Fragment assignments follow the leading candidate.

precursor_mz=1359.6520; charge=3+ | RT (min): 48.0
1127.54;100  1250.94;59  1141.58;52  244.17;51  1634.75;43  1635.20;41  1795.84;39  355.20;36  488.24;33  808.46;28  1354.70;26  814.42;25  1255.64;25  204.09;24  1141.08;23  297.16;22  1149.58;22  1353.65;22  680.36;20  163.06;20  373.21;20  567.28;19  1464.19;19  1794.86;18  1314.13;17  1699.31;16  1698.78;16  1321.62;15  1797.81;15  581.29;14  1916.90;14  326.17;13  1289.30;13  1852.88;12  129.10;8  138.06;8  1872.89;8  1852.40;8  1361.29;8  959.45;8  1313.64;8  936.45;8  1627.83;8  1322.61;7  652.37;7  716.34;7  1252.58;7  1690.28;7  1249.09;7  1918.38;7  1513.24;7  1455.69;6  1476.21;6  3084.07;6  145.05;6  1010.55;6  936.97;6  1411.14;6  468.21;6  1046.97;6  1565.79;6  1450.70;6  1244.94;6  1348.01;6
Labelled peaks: 244.17 is y2 | 373.21 is y3 | 488.24 is y4 | 716.34 is y6 | 959.45 is y8 | 1127.54 is y10 | 1255.64 is y11 | 1354.70 is y12 | 1627.83 is y15 | 814.42 is y15 2+ | 936.45 is y17 2+ | 1141.08 is y21 2+ | 1313.64 is y24 2+ | 1464.19 is y26 2+ | 1634.75 is y29 2+ | 1698.78 is y30 2+ | 1321.62 is y36 3+ | 326.17 is b3 | 581.29 is b6 | 680.36 is b7 | 808.46 is b8 | 1149.58 is b11 | 1450.70 is b13 | 1411.14 is b26 2+ | 1794.86 is b33 2+ | 1852.40 is b34 2+ | 1916.90 is b35 2+ | 129.10 is y1-H2O | 355.20 is y3-H2O | 1455.69 is y26-NH3 2+ | 1690.28 is y30-NH3 2+ | 652.37 is a7 | 1353.65 is precursor-NH3 3+ | 297.16 is internal-PAQ | 468.21 is internal-PDPSA | 567.28 is internal-PDPSAV | 1141.58 is y21 2+ isotope
First choice: IPDPSAVKPEDWDESEPAQIEDSSVVKPAGWLDDEPK at M+1, probability 90%
Elemental formula: C180H271N43O65; Bonds covered: 18 of 36; Residues the ladder does not order: P2-D3, P4-A6, P9-D11, W12-D13, E14-E16, P17-I20, E21-D22, S23-V25, P28-A29, G30-W31, L32-D33, P36-K37

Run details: Sampled organism(s): Homo sapiens. Protease for the digest: trypsin. The method of fragmentation was HCD.